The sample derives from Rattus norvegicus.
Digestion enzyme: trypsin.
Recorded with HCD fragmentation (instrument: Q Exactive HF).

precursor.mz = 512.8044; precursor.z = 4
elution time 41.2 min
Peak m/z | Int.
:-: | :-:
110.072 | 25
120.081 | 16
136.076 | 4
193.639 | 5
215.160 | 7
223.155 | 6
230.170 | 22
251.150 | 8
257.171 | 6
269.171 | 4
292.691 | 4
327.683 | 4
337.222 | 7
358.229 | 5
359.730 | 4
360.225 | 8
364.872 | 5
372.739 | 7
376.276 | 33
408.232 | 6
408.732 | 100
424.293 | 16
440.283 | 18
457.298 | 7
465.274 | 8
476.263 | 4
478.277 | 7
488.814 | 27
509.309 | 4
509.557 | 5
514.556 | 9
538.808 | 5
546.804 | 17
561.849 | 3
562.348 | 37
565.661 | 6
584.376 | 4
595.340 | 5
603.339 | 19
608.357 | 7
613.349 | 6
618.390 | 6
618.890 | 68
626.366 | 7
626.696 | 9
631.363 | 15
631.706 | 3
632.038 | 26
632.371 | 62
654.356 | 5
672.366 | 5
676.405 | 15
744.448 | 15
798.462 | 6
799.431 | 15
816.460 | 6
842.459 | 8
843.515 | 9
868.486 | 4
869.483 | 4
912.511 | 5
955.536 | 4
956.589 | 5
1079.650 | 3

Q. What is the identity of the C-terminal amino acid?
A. The residue is lysine (K).

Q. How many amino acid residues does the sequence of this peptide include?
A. It has 14 residues.

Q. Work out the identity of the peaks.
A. 376.276 -> y1 | 257.171 -> y2 2+ | 584.376 -> y3 | 292.691 -> y3 2+ | 842.459 -> y5 | 955.536 -> y6 | 478.277 -> y6 2+ | 546.804 -> y7 2+ | 364.872 -> y7 3+ | 603.339 -> y8 2+ | 358.229 -> b1 | 457.298 -> b2 | 631.363 -> b4 | 744.448 -> b5 | 843.515 -> b6 | 956.589 -> b7 | 613.349 -> b4-H2O | 110.072 -> imm(H) | 230.170 -> whole tag

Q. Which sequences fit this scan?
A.
- [TMT6plex]-QVSSLVLHIEEAHK[TMT6plex] [99%]

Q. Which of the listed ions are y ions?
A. y1, y2, y3, y5, y6, y7 and y8.

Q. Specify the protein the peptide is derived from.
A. Ras GTPase-activating protein 1 (Rasa1, P50904), residues 583 to 596.

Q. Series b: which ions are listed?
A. b1, b2, b4, b5, b6 and b7.